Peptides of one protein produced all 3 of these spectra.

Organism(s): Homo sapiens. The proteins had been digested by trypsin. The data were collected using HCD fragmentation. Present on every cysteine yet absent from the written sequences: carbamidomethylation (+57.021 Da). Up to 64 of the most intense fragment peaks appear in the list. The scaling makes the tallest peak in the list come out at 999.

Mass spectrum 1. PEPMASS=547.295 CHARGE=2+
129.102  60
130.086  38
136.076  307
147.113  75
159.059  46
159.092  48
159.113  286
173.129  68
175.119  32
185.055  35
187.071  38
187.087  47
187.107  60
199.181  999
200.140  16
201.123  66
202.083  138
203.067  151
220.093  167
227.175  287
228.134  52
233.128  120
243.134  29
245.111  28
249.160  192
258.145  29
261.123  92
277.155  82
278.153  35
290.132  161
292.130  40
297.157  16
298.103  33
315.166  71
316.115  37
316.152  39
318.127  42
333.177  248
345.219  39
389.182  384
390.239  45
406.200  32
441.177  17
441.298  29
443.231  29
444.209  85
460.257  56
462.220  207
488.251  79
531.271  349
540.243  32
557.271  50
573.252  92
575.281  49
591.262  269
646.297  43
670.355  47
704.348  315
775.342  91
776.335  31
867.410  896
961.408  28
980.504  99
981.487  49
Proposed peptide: LLYLEEGQ(deam)K, secure, 99%
Marked peaks: a2 = 199.181, y7 = 867.410, y6 = 704.348, Y immonium = 136.076, b2 = 227.175, y5 = 591.262, y3 = 333.177, y4 = 462.220, LY-CO internal = 249.160, y5-H2O = 573.252, y4-H2O = 444.209, LY internal = 277.155, y1 = 147.113, y3-H2O = 315.166, y1-H2O = 129.102, b3 = 390.239, y3-NH3 = 316.152, y1-NH3 = 130.086, EG internal = 187.071, EEG internal = 316.115, EEG-H2O internal = 298.103, YLE internal = 406.200, LE internal = 243.134, y2-H2O = 258.145

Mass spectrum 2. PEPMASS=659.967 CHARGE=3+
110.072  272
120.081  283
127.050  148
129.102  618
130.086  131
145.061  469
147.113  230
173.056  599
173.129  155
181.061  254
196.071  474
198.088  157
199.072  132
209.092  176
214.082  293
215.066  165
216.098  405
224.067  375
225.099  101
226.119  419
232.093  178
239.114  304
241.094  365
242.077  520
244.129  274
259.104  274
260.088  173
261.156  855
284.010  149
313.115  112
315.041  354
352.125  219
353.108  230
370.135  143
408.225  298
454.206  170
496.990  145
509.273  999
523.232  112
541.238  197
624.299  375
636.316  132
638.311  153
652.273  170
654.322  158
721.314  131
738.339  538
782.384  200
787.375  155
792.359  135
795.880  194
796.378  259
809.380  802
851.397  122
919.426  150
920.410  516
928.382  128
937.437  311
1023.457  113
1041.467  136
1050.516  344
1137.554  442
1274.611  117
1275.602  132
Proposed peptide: N(deam)GSQSQTHSLQANDTFNK, secure, 98%
Marked peaks: y4 = 509.273, y2 = 261.156, y7 = 809.380, y1-H2O = 129.102, b2 = 173.056, y6 = 738.339, b3-H2O = 242.077, y8-NH3 = 920.410, a2 = 145.061, y10 = 1137.554, SQ internal = 216.098, y5 = 624.299, y9 = 1050.516, y8 = 937.437, TH internal = 239.114, y3 = 408.225, F immonium = 120.081, y2-NH3 = 244.129, H immonium = 110.072, y14^2+i = 796.378, y1 = 147.113, y14^2 = 795.880, a3 = 232.093, b3 = 260.088, SQTH internal = 454.206, SQ-H2O internal = 198.088, y8-H2O = 919.426, b4-H2O = 370.135, b10 = 1041.467, y7-NH3 = 792.359, y6-NH3 = 721.314, y1-NH3 = 130.086, b9 = 928.382, y15-NH3^2 = 851.397, y11 = 1274.611, b10-H2O = 1023.457, HS internal = 225.099

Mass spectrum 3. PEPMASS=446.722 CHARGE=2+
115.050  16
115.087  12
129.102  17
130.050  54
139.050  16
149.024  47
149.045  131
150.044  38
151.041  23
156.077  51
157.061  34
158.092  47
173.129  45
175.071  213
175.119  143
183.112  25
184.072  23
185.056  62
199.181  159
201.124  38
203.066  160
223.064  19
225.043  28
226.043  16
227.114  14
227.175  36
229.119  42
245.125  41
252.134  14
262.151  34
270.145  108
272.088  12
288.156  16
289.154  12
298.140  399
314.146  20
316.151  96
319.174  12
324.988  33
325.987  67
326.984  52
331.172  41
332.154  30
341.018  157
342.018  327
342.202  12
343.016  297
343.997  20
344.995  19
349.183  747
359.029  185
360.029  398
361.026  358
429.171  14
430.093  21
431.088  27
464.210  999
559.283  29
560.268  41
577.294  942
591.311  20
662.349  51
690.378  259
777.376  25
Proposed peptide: DSLIDSSR, secure, 99%
Marked peaks: y4 = 464.210, y5 = 577.294, y3 = 349.183, b3-H2O = 298.140, y6 = 690.378, a2 = 175.071, b2 = 203.066, LI-CO internal = 199.181, y1 = 175.119, b3 = 316.151, b2-H2O = 185.056, y1-NH3 = 158.092, SL-CO internal = 173.129, ID internal = 229.119, y3-H2O = 331.172, y5-NH3 = 560.268, y2-NH3 = 245.125, SL internal = 201.124, LI internal = 227.175, y2 = 262.151, y3-NH3 = 332.154, y5-H2O = 559.283, SL-H2O internal = 183.112, a3 = 288.156, LID internal = 342.202, y5^2 = 289.154

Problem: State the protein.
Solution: Rho guanine nucleotide exchange factor 3 (ARHGEF3, Q9NR81).

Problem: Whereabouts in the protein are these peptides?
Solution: LLYLEEGQK (317-325), DSLIDSSR (326-333), NGSQSQTHSLQANDTFNK (420-437).

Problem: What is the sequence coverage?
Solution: Coverage 7% (35/526 residues).